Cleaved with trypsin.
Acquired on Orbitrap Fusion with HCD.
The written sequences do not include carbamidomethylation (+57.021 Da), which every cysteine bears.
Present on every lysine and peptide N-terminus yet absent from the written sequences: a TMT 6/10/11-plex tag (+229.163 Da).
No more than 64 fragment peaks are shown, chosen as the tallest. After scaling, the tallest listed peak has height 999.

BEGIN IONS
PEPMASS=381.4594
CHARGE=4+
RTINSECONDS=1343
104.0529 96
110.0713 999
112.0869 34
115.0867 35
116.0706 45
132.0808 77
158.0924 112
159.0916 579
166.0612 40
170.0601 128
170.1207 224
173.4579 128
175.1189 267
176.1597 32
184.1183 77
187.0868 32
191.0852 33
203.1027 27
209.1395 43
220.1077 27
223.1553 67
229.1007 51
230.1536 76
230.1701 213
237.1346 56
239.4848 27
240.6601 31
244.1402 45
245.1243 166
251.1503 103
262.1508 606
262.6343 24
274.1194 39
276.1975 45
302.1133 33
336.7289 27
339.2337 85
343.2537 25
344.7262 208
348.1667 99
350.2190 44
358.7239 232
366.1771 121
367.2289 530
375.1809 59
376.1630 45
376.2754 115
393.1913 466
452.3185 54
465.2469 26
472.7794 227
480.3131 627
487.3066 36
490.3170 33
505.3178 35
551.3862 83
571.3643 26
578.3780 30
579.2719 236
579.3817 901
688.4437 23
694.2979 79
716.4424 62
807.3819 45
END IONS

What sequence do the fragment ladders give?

The precursor ion at m/z 381.4594 carries charge 4+, so its neutral mass is 1521.808 Da.

y series | from C-terminus | start H2O + H+ (19.018):
y1 175.1189: +156.1011 = R
y2 262.1508: +87.0319 = S
y3 393.1913: +131.0405 = M
y4 579.2719: +186.0806 = W
y5 694.2979: +115.0260 = D
y6 807.3819: +113.0840 = L/I
MH+ minus the last y ion: 715.43 = a gap that this step does not resolve

b ladder from the N-terminus, baseline proton = 1.007:
b1 367.2289: +366.2216 = H with the terminal +229.16
b2 480.3131: +113.0842 = L/I
b3 579.3817: +99.0686 = V
b4 716.4424: +137.0607 = H

It matches HLVHLDWMSR, which is 1521.808 Da by calculation. The mass differences alone cannot distinguish L from I.

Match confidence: high
Explained peaks: y1 at 175.12, y2 at 262.15, y3 at 393.19, y4 at 579.27, y5 at 694.30, y6 at 807.38, b1 at 367.23, b1++ at 184.12, b2 at 480.31, b2++ at 240.66, b3 at 579.38, b4 at 716.44, b4++ at 358.72, b4+++ at 239.48, b6++ at 472.78, y1-NH3 at 158.09, y2-H2O at 244.14, y2-NH3 at 245.12, y3-H2O at 375.18, y3-NH3 at 376.16, a1 at 339.23, a2 at 452.32, a3 at 551.39, a4 at 688.44, internal VH-CO at 209.14, internal HL-CO at 223.16, internal VH at 237.13, internal HL at 251.15, internal DW-CO at 274.12, internal DW at 302.11, internal LVH at 350.22, internal HLD at 366.18, internal VHLD at 465.25, immonium M at 104.05, immonium H at 110.07, immonium R-NH3 at 112.09, immonium W at 159.09, whole tag at 230.17